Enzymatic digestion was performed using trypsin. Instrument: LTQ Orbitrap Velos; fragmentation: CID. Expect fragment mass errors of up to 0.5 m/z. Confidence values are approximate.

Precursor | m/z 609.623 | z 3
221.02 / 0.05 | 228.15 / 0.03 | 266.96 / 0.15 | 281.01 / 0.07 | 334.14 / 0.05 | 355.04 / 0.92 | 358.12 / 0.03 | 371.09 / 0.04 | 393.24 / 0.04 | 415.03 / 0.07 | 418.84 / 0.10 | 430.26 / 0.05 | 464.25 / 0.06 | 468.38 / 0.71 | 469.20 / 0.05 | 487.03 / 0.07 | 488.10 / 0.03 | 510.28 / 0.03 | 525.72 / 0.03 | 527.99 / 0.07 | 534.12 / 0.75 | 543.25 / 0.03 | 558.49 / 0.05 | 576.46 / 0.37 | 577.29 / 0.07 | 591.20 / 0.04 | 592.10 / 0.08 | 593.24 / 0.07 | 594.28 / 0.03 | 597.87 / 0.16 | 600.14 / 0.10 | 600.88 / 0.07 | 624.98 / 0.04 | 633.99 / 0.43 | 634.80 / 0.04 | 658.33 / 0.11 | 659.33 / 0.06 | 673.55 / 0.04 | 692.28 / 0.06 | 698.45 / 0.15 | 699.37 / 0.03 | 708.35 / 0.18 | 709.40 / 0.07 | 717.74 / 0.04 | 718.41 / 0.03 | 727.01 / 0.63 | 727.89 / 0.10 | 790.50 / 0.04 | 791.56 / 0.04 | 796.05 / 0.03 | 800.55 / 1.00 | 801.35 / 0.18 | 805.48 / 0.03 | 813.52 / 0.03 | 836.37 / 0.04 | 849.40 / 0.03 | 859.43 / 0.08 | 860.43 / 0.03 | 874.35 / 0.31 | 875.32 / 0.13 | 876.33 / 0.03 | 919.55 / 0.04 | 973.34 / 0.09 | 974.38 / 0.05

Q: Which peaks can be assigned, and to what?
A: 393.24 y3+ +AFR, 464.25 y4+ +A, 708.35 y6+ +DE, 355.04 y6++, 836.37 y7+ +K, 418.84 y7++, 468.38 y8++ +V, 525.72 y9++ +D, 576.46 y10++ +T, 633.99 y11++ +D, 698.45 y12++ +E, 727.01 y13++ +G, 800.55 y14++ +F, 534.12 y14+++, 228.15 b2+ +QV, 543.25 b5-H2O+, 658.33 b6-H2O+, 874.35 b8-H2O+, 973.34 b9-H2O+, 709.40 y6+ 13C, 875.32 b8-H2O+ 13C, 974.38 b9-H2O+ 13C

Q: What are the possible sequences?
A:
1. QVFGEDTDVKDEAAFR (99%)

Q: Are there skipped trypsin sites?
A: Missed cleavage count: 1; located after K10.

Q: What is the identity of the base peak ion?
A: The m/z 800.55 peak is y14++, meaning the last 14 residues (FGEDTDVKDEAAFR), charge 2+.

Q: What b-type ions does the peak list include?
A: b2.

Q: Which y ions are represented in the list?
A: y3, y4, y6, y7, y8, y9, y10, y11, y12, y13 and y14.